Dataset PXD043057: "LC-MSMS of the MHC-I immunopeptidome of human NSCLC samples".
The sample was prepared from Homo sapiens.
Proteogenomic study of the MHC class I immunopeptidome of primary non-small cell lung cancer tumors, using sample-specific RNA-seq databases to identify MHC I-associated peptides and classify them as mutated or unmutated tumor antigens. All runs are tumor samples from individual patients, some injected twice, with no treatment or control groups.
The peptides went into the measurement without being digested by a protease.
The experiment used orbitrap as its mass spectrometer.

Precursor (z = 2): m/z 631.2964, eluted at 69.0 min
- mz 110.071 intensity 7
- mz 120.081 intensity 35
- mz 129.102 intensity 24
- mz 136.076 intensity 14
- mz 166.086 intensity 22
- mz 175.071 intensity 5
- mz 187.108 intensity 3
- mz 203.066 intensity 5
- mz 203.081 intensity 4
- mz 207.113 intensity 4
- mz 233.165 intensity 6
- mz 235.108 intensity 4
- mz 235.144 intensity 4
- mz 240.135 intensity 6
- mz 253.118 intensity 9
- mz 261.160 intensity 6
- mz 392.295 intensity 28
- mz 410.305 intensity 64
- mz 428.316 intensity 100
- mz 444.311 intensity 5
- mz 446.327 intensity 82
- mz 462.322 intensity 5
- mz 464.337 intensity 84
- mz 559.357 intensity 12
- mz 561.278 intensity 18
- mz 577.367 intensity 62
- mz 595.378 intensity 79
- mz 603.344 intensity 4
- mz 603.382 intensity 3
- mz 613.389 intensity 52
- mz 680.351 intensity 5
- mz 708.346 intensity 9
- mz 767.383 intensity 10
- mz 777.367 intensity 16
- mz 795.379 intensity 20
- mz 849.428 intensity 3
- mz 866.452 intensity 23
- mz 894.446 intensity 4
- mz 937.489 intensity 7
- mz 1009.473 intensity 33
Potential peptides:
1. RQFEFSVDSF, probability 99%
Modified residues: none; Molecular formula: C58H80N14O18; Monoisotopic mass: 1260.5775 Da; Share of listed intensity explained: 23%; Bonds covered: 6 of 9; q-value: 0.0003; Neutral mass: 1260.578 Da; Order not shown by the fragments: R1-E4
Labelled peaks:
m/z 120.081: immonium F
m/z 166.086: y1
m/z 235.108: y2-H2O
m/z 253.118: y2
m/z 561.278: b4
m/z 680.351: a5
m/z 708.346: b5
m/z 767.383: a6
m/z 777.367: b6-H2O
m/z 795.379: b6
m/z 866.452: a7
m/z 894.446: b7
m/z 1009.473: b8